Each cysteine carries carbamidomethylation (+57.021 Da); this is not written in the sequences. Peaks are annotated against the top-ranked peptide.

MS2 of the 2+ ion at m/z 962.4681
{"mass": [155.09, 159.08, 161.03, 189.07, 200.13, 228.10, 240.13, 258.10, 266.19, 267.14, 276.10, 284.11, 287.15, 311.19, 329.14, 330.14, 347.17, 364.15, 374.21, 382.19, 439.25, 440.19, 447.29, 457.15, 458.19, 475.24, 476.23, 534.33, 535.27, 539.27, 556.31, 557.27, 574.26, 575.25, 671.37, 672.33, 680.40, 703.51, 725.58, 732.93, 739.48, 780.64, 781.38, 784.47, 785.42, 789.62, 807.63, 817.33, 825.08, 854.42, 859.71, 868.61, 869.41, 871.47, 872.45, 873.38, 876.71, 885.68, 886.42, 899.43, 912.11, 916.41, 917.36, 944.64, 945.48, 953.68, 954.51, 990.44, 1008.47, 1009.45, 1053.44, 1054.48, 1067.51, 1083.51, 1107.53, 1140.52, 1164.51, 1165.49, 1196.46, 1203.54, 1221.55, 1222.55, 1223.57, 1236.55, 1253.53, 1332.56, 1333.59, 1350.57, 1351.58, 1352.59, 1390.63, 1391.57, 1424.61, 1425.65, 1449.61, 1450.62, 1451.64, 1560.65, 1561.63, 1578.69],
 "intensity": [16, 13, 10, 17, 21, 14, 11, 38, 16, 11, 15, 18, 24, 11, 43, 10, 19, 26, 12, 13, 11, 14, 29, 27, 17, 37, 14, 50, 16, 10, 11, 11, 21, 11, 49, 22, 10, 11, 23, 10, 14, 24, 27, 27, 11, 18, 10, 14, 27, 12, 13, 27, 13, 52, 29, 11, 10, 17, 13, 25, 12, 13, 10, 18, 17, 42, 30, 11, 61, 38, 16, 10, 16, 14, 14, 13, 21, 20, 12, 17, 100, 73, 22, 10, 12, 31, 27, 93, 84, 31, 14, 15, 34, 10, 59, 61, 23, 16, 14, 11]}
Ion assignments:
1221.55: y11
1350.57: y12
1351.58: y12 iso1
1222.55: y11 iso1
1008.47: y8
1450.62: y13 iso1
1449.61: y13
871.47: y7
534.33: y4
671.37: y5
329.14: b4-18
953.68: prec-18(2+)
258.10: b3-18
1009.45: y8 iso1
475.24: b5
872.45: y7 iso1
447.29: y3
784.47: y6
868.61: y16(2+)
825.08: y15(2+)
457.15: b5-18
899.43: b10-17
725.58: y13(2+)
672.33: y5 iso1
1164.51: y10
574.26: b6
347.17: b4
789.62: y14(2+)
284.11: y2
189.07: b2
1053.44: b11
266.19: y2-18
535.27: y4 iso1
155.09: y1
1391.57: b14 iso1
276.10: b3
1390.63: b14
1107.53: y9
476.23: b5 iso1
817.33: b9
916.41: b10
1140.52: b12
854.42: y7-17
912.11: y17(2+)
556.31: b6-18
785.42: y6 iso1
1054.48: b11 iso1
1236.55: b13-17
161.03: a2
917.36: b10 iso1
Peptide: TSSAQVEGGVHSLHSYEK(+8) - very high, 99%
PTMs: a heavy SILAC label on K18 | Calculated monoisotopic mass: 1922.9214 Da | Precursor error: +0.1 ppm | Backbone bonds with an ion: 17 of 17 | Protein match: Inosine-5'-monophosphate dehydrogenase 2 (IMPDH2, P12268)

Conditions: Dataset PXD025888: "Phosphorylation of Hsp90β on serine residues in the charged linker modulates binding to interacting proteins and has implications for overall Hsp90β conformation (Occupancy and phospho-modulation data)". organism=Homo sapiens. Mass spectrometer: Orbitrap Fusion. The fragment scans are low resolution (about ±0.5 m/z).